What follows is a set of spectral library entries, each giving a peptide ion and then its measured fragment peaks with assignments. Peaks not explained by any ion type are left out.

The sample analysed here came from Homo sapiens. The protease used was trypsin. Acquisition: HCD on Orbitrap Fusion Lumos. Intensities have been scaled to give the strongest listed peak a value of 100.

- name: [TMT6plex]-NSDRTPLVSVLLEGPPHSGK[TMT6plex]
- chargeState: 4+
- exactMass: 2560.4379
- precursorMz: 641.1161
   mass/charge        rel_int     annotation
============================================
       110.071              9     immonium H
       155.080              3         int GP
       230.169             19        tag ion
       235.118              7         int PH
       243.134              4         int LE
       300.155              4        int LEG
       320.193              6       y4-H2O++
       329.197             13           y4++
       351.690              6           b4++
       368.720              4       y5-H2O++
       376.276             14             y1
       377.724              9           y5++
       426.250             34           y6++
       433.297             42             y2
       445.756              5       y7-H2O++
       454.761             21           y7++
       502.319              4         y3-H2O
       507.281              5           b7++
       520.329             77             y3
       546.270              9             b3
       556.817              8           b8++
       591.328             11       b9-H2O++
       600.333             31           b9++
       632.364              9          y10++
       636.614              8 precursor-H2O++++
       636.866             23 precursor-NH3++++
       637.115             11 precursor-NH3++++ iso1
       649.867             66          b10++
       657.388             35             y4
       706.409            100          b11++
       736.428              6         y5-H2O
       754.440             57             y5
       762.951             38          b12++
       786.395              6         b5-NH3
       827.470             31          b13++
       851.492              7             y6
       855.982             69          b14++
       908.513              8             y7
      1298.725              5            b10
      1411.807              4            b11
//
Posterior probability: 99%

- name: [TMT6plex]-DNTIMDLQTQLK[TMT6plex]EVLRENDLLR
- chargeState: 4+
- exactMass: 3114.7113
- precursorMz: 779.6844
   mass/charge        rel_int     annotation
============================================
       158.092             12         y1-NH3
       175.118             55             y1
       230.170             52        tag ion
       242.150             13         int LQ
       247.073             11         int MD
       345.197             15             b1
       401.287             76             y3
       560.288             59             b3
       564.329             26           y9++
       630.367             12             y5
       673.372             53             b4
       733.102             83         y16+++
       775.429             65 precursor-NH3++++
       775.681             68 precursor-NH3++++ iso1
       807.486             17          y11++
       905.819             94         b19+++
       919.441            100             b6
       943.509             20         b20+++
       970.060             28      y14-NH3++
       978.572             54          y14++
       981.193             30         b21+++
      1032.533             34             b7
      1034.084             16      y15-NH3++
      1042.607             24          y15++
      1222.174             16          y18++
//
Posterior probability: 99%